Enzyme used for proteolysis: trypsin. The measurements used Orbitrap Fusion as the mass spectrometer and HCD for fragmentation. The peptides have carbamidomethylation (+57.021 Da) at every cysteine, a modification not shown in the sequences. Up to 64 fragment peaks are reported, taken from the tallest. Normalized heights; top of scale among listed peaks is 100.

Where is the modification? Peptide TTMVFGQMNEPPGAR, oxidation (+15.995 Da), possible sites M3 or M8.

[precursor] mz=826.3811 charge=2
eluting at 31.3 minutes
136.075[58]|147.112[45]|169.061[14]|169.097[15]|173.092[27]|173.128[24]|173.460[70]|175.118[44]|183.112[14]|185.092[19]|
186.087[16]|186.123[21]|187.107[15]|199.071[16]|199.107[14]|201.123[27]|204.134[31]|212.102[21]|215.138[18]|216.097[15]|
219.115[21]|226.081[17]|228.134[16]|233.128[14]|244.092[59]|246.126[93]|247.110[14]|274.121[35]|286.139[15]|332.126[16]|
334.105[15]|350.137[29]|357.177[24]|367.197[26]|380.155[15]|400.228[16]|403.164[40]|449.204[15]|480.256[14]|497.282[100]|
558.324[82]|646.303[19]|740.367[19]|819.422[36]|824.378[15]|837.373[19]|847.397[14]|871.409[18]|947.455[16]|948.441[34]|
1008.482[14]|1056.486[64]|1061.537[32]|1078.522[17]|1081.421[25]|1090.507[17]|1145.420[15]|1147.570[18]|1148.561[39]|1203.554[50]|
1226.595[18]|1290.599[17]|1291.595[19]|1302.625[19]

Fits M3, not M8: b3 at 350.137, y10 at 1056.486 and y11 at 1203.554. M3 carries the modification: TTM[+15.9949]VFGQMNEPPGAR.

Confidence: 99%
Peak annotations: 175.118 y1, 400.228 y4, 497.282 y5, 740.367 y7, 871.409 y8, 1056.486 y10, 1203.554 y11, 1302.625 y12, 350.137 b3, 449.204 b4, 480.256 y5-NH3, 185.092 b2-H2O, 286.139 b3-CH4SO, 332.126 b3-H2O